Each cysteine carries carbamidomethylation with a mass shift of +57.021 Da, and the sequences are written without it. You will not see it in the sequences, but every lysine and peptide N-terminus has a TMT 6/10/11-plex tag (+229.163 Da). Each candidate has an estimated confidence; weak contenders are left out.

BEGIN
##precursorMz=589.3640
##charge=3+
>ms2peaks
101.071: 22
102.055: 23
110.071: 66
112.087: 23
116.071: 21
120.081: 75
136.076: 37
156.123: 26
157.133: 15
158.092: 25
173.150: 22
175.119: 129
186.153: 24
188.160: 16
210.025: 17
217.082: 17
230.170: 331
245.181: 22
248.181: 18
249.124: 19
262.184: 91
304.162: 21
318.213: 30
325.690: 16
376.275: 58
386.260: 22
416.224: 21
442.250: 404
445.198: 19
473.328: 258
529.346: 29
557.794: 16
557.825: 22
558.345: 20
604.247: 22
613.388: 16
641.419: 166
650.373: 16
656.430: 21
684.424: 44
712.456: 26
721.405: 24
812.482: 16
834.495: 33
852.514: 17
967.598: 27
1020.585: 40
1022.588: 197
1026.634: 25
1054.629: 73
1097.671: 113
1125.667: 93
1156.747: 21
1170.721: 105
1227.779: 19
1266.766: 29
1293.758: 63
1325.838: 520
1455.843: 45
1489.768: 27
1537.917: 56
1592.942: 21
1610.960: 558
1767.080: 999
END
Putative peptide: PDPAKSAPAPK 99%
Elemental formula: C72[13C]12H139N16[15N]3O21 | Error: -0.3 ppm | Share of listed intensity explained: 32% | Bond coverage: 8 of 10 | Neutral mass: 1765.070 Da
Explained peaks: 376.275 is y1 +K | 473.328 is y2 +P | 641.419 is y4 +PA | 712.456 is y5 +A | 1156.747 is y7 +KS | 1227.779 is y8 +A | 442.250 is b2 +PD | 967.598 is b5 +PAK | 1054.629 is b6 +S | 1125.667 is b7 +A | 1293.758 is b9 +PA | 1026.634 is a6 | 1097.671 is a7 | 613.388 is int. PAKS | 684.424 is int. PAKSA | 230.170 is intact tag

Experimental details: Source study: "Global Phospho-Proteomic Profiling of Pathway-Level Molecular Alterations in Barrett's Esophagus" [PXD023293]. Derived from Homo sapiens. Sample conditions: material: esophageal biopsy; multiplexed: Barrett's esophagus, paired adjacent normal and non-Barrett's control biopsies. Protein digestion was performed with trypsin. Acquisition instrument: Q Exactive HF-X. Fragment peaks have been charge-reduced to 1+ wherever their charge could be determined.